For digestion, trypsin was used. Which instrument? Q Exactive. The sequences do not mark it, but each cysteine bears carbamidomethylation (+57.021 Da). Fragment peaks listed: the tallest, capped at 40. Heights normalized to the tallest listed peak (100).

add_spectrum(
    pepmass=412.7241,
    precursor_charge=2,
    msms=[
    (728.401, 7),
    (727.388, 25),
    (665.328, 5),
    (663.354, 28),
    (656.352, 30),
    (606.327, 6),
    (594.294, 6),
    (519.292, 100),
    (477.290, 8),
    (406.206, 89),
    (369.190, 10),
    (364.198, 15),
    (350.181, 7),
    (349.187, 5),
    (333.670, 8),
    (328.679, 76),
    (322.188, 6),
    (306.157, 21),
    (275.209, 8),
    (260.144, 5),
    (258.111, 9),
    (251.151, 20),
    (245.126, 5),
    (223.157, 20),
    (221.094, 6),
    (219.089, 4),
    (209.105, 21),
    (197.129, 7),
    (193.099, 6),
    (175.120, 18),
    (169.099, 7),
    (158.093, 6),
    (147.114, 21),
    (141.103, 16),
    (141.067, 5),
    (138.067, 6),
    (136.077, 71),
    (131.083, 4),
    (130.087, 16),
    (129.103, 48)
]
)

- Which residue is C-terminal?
  Arginine, symbol R.

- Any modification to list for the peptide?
  Modifications to report: none.

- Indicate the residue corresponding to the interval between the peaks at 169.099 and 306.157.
  The interval measures 137.058 and matches histidine (H), residue mass 137.059.

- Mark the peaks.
  141.103 (a2+) | 158.093 (y1-NH3+) | 169.099 (b2+) | 175.120 (y1+) | 209.105 (int(AH)) | 223.157 (int(HL-CO)) | 245.126 (y2-NH3+) | 251.151 (int(HL)) | 306.157 (b3+) | 322.188 (int(AHL)) | 328.679 (y6++) | 349.187 (y3+) | 364.198 (y7++) | 406.206 (y4+) | 519.292 (y5+) | 656.352 (y6+) | 727.388 (y7+)

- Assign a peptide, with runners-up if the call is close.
  PAHLGSSR - confident

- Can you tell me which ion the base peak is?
  m/z 519.292 is due to y5+, that is, the last 5 residues (LGSSR), charge 1+.

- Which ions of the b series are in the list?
  b2 and b3.

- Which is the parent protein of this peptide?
  Guanosine nucleotide diphosphate dissociation inhibitor 1 (GDI1, Q96254), residues 62 to 69 (other genes whose proteins hold it: 1).

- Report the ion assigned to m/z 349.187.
  The peak at m/z 349.187 comes from y3+, that is, the last 3 residues (SSR), charge 1+.